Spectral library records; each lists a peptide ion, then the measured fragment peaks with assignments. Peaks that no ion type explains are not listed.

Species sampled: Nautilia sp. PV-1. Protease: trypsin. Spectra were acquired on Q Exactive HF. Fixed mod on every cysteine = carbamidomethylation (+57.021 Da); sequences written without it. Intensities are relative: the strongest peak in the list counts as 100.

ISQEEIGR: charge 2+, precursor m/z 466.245
101.0712 | 8 <Q immonium>
102.0552 | 2 <E immonium>
158.0923 | 2 <y1-NH3>
173.1283 | 20 <a2>
175.1189 | 9 <y1>
201.1230 | 13 <b2>
215.1137 | 3 <y2-NH3>
216.0977 | 12 <int SQ>
232.1401 | 23 <y2>
241.0816 | 4 <int EE-H2O>
259.0920 | 2 <int EE>
311.1711 | 3 <b3-H2O>
345.1398 | 3 <int SQE>
345.2239 | 18 <y3>
357.1819 | 29 <y6-H2O++>
474.1827 | 4 <int SQEE>
474.2667 | 27 <y4>
585.2982 | 5 <y5-H2O>
603.3087 | 51 <y5>
713.3565 | 9 <y6-H2O>
714.3406 | 17 <y6-NH3>
731.3666 | 40 <y6>
800.3901 | 11 <y7-H2O>
801.3784 | 6 <y7-NH3>
818.3987 | 100 <y7>
Confidence: 0.99

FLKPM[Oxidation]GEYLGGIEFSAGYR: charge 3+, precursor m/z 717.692
120.0807 | 34 <F immonium>
136.0754 | 69 <Y immonium>
143.1177 | 17 <int LG-CO>
171.1124 | 8 <int LG>
175.1186 | 21 <y1>
228.1335 | 10 <int LGG>
233.1649 | 9 <a2>
242.1864 | 5 <int LK>
245.0953 | 5 <int PM[Oxidation]>
395.2032 | 16 <y3>
431.1578 | 10 <int PM[Oxidation]GE>
466.2402 | 9 <y4>
553.2718 | 38 <y5>
700.3397 | 79 <y6>
811.3734 | 8 <y7-H2O>
819.4075 | 6 <b7>
829.3818 | 100 <y7>
942.4683 | 7 <y8>
982.4644 | 9 <b8>
999.4901 | 16 <y9>
1056.5072 | 62 <y10>
1209.5934 | 25 <b11>
Confidence: 0.99

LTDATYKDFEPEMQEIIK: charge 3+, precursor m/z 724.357
120.0806 | 43 <F immonium>
129.1019 | 53 <y1-H2O>
130.0858 | 12 <y1-NH3>
136.0751 | 39 <Y immonium>
147.1123 | 35 <y1>
187.1434 | 46 <y3++>
197.1281 | 12 <b2-H2O>
199.1068 | 10 <int EP-CO>
215.1380 | 49 <b2>
227.1015 | 20 <int EP>
260.1954 | 21 <y2>
288.1176 | 13 <int TDA>
330.1639 | 9 <b3>
486.1975 | 10 <int PEMQ>
494.2609 | 56 <y8++>
520.2391 | 8 <int KDFE>
615.2392 | 22 <int PEMQE>
630.3806 | 9 <y5>
728.3250 | 33 <int PEMQEI>
761.4197 | 33 <y6>
890.4553 | 22 <y7>
987.5141 | 100 <y8>
1184.5311 | 9 <b10>
1378.6403 | 24 <y11>
Confidence: 0.99

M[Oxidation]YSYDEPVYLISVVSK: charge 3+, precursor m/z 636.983
129.1019 | 45 <y1-H2O>
136.0754 | 100 <Y immonium>
147.1125 | 10 <y1>
234.1441 | 16 <y2>
311.1057 | 12 <b2>
333.2124 | 18 <y3>
342.1286 | 37 <int DEP>
519.3133 | 53 <y5>
632.3945 | 47 <y6>
676.2235 | 11 <b5>
745.4805 | 34 <y7>
805.2722 | 18 <b6>
908.5488 | 59 <y8>
Confidence: 0.99

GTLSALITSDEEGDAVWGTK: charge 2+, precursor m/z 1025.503
254.1494 | 12 <b3-H2O>
272.1606 | 12 <b3>
305.1801 | 11 <y3>
412.2188 | 33 <b5-H2O>
491.2596 | 54 <y4>
525.3026 | 51 <b6-H2O>
543.3148 | 34 <b6>
661.3646 | 11 <y6>
833.4132 | 19 <y8>
962.4557 | 15 <y9>
1016.4993 | 12 <p-H2O++>
1206.5226 | 12 <y11>
1293.5571 | 34 <y12>
1394.6018 | 100 <y13>
1507.6812 | 34 <y14>
Confidence: 0.99